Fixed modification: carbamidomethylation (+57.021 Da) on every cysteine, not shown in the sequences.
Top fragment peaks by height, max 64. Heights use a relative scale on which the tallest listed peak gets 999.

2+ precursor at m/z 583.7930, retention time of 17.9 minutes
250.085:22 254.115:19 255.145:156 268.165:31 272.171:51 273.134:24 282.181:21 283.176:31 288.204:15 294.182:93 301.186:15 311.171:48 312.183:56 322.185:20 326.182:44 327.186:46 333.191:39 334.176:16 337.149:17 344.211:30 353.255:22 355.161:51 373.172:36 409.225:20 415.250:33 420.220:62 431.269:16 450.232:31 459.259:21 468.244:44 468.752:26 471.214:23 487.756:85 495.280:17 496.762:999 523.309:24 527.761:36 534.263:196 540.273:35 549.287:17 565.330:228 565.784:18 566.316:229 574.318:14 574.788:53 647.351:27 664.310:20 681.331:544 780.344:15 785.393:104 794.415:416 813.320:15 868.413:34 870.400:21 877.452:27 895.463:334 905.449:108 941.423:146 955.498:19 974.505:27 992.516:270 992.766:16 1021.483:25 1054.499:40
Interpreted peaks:
* 333.191 = y3
* 420.220 = y4
* 534.263 = y5
* 681.331 = y6
* 794.415 = y7
* 895.463 = y8
* 992.516 = y9
* 496.762 = y9++
* 540.273 = y10++
* 373.172 = b4
* 664.310 = y6-NH3
* 877.452 = y8-H2O
* 974.505 = y9-H2O
* 487.756 = y9-H2O++
* 254.115 = b3-H2O
* 355.161 = b4-H2O
* 468.244 = b5-H2O
* 574.788 = precursor-H2O++
* 459.259 = int(PTLF)
Top candidate: SSPTLFNSGTR (prob. 99%)
Monoisotopic mass: 1165.5728 Da | Intensity explained: 61% | Protein's organism: Myxococcus xanthus | Neutral mass: 1165.571 Da

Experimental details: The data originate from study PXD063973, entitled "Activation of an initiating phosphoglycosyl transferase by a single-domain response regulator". The analysed material came from Myxococcus xanthus DK 1622. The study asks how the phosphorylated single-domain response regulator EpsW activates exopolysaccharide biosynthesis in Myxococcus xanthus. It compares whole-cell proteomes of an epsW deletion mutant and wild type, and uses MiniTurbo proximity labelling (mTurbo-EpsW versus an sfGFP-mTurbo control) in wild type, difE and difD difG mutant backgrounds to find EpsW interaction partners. Sample conditions: strain: DK1622 background; material: cells. Proteins were cut into peptides with trypsin. The instrument in this experiment was Orbitrap Exploris 480; ions were fragmented by HCD.